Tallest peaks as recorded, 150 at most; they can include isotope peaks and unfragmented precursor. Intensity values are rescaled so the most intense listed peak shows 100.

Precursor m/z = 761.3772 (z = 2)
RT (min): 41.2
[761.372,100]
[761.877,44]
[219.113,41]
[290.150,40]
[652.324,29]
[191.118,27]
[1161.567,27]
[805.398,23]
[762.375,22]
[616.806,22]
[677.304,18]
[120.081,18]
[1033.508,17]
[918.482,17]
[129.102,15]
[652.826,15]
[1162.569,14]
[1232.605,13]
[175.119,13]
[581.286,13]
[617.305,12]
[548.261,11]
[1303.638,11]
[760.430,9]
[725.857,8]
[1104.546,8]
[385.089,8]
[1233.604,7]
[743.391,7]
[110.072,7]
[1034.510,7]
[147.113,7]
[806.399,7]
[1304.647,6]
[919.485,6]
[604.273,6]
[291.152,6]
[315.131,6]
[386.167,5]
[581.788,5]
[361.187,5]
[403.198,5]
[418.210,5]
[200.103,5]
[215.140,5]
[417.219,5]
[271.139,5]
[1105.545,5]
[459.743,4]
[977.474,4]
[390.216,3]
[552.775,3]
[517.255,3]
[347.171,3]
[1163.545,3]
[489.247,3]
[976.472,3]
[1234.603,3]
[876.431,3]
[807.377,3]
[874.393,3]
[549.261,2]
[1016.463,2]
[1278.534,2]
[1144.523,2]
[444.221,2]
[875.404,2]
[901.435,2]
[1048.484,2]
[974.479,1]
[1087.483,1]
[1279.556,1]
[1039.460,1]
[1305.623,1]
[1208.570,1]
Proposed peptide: AFAAGADIKEMQNR
Assignment confidence: 0.99
PTMs: none; Chemical formula: C64H104N20O21S; Theoretical neutral mass: 1520.7406 Da; Mass error: -0.5 ppm; Bonds covered: 12 of 13; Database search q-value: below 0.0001; Precursor neutral mass: 1520.740 Da; Order taken from the database: Q12-N13
Annotated peaks: 120.081 [imm. F], 175.119 [y(1)], 191.118 [a(2)], 200.103 [int AAG], 219.113 [b(2)], 271.139 [int AAGA], 290.150 [b(3)], 291.152 [b(3) iso1], 315.131 [int AGAD], 347.171 [int FAAG], 361.187 [b(4)], 390.216 [a(5)], 417.219 [y(3)], 418.210 [b(5)], 459.743 [y(7)^2], 489.247 [b(6)], 517.255 [y(8)^2], 548.261 [y(4)], 549.261 [y(4) iso1], 552.775 [y(9)^2], 581.286 [y(10)^2], 581.788 [y(10)^2 iso1], 604.273 [b(7)], 616.806 [y(11)^2], 617.305 [y(11)^2 iso1], 652.324 [y(12)^2], 652.826 [y(12)^2 iso1], 677.304 [y(5)], 725.857 [y(13)^2], 761.372 [parent^2], 761.877 [parent^2 iso1], 762.375 [parent^2 iso2], 805.398 [y(6)], 806.399 [y(6) iso1], 918.482 [y(7)], 919.485 [y(7) iso1], 1033.508 [y(8)], 1034.510 [y(8) iso1], 1104.546 [y(9)], 1105.545 [y(9) iso1], 1161.567 [y(10)], 1162.569 [y(10) iso1], 1232.605 [y(11)], 1233.604 [y(11) iso1], 1234.603 [y(11) iso2], 1303.638 [y(12)], 1304.647 [y(12) iso1]

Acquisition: Organism: Mus musculus. The sample: material: nuclear extract; extract: GFP-trap immunoprecipitate. enzyme=trypsin. Instrument: Q Exactive HF-X, HCD.